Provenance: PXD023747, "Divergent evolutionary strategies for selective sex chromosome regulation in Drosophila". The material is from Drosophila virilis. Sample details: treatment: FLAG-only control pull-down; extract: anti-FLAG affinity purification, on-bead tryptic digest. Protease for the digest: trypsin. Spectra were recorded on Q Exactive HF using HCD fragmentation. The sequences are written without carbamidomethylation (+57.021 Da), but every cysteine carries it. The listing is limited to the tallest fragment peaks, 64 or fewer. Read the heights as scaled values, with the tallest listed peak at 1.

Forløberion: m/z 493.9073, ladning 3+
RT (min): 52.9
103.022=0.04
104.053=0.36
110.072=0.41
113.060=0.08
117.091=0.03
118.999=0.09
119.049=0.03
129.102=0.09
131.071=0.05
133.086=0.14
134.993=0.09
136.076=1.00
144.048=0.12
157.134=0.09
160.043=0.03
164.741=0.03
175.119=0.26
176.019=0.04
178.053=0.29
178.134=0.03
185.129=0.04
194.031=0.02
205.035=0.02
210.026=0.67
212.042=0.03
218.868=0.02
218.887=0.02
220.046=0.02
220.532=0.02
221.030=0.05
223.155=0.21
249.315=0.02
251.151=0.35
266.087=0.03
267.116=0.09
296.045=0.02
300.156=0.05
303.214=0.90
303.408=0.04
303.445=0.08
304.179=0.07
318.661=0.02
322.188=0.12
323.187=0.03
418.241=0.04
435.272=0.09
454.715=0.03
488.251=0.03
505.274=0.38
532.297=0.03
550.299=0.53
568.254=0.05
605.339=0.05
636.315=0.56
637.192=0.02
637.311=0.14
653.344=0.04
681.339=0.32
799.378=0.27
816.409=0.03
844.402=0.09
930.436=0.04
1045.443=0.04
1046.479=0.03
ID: HLALDMYMSDKR (prob. 99%)
Mods: none
Explained intensity: 70%
Bonds covered: 10 of 11
Observed mass: 1478.700 Da
Order taken from the database: H1-L2
Peak assignments:
103.022=0.04 <n/a>
104.053=0.36 <immonium M>
110.072=0.41 <immonium H>
113.060=0.08 <n/a>
117.091=0.03 <n/a>
118.999=0.09 <n/a>
119.049=0.03 <n/a>
129.102=0.09 <n/a>
131.071=0.05 <n/a>
133.086=0.14 <n/a>
134.993=0.09 <n/a>
136.076=1.00 <immonium Y>
144.048=0.12 <n/a>
157.134=0.09 <int(LA-CO)>
160.043=0.03 <n/a>
164.741=0.03 <n/a>
175.119=0.26 <y(1)>
176.019=0.04 <n/a>
178.053=0.29 <n/a>
178.134=0.03 <n/a>
185.129=0.04 <int(LA)>
194.031=0.02 <n/a>
205.035=0.02 <n/a>
210.026=0.67 <n/a>
212.042=0.03 <n/a>
218.868=0.02 <n/a>
218.887=0.02 <n/a>
220.046=0.02 <n/a>
220.532=0.02 <n/a>
221.030=0.05 <n/a>
223.155=0.21 <a(2)>
249.315=0.02 <n/a>
251.151=0.35 <b(2)>
266.087=0.03 <n/a>
267.116=0.09 <n/a>
296.045=0.02 <n/a>
300.156=0.05 <int(ALD)>
303.214=0.90 <y(2)>
303.408=0.04 <n/a>
303.445=0.08 <n/a>
304.179=0.07 <b(3)-H2O>
318.661=0.02 <y(5)^2+>
322.188=0.12 <b(3)>
323.187=0.03 <n/a>
418.241=0.04 <y(3)>
435.272=0.09 <b(4)>
454.715=0.03 <n/a>
488.251=0.03 <y(4)-NH3>
505.274=0.38 <y(4)>
532.297=0.03 <n/a>
550.299=0.53 <b(5)>
568.254=0.05 <n/a>
605.339=0.05 <n/a>
636.315=0.56 <y(5)>
637.192=0.02 <n/a>
637.311=0.14 <n/a>
653.344=0.04 <a(6)>
681.339=0.32 <b(6)>
799.378=0.27 <y(6)>
816.409=0.03 <a(7)>
844.402=0.09 <b(7)>
930.436=0.04 <n/a>
1045.443=0.04 <y(8)>
1046.479=0.03 <n/a>